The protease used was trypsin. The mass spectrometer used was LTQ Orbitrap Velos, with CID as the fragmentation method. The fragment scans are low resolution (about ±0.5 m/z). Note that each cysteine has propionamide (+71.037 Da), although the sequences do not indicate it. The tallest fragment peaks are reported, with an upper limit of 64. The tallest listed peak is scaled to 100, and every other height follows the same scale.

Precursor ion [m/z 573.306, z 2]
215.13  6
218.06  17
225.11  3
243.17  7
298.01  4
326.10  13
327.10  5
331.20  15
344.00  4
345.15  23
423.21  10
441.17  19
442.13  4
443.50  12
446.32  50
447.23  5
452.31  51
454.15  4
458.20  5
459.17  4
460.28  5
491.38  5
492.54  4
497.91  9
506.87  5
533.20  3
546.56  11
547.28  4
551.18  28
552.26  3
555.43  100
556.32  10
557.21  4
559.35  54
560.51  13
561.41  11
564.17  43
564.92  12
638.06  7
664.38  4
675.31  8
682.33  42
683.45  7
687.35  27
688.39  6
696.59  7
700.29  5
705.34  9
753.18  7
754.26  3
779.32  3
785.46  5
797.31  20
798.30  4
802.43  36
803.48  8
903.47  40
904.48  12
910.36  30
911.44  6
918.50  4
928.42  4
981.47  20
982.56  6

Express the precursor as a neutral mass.
(m/z − 1.00728) × 2 = 1144.597 Da.

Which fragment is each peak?
- a2, 215.13
- y2, 218.06
- b2-H2O, 225.11
- b2, 243.17
- b3-H2O, 326.10
- y3, 331.20
- b4-H2O, 441.17
- y4, 446.32
- y4 iso1, 447.23
- y8++, 452.31
- b4, 459.17
- y5, 559.35
- y5 iso1, 560.51
- p-H2O++, 564.17
- b6-H2O, 682.33
- y6, 687.35
- y6 iso1, 688.39
- b6, 700.29
- y7-NH3, 785.46
- b7-H2O, 797.31
- y7, 802.43
- y7 iso1, 803.48
- y8, 903.47
- y8 iso1, 904.48
- b8-H2O, 910.36
- b8, 928.42
- b9-H2O, 981.47

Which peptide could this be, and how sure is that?
ELTDQLDIAK [0.99]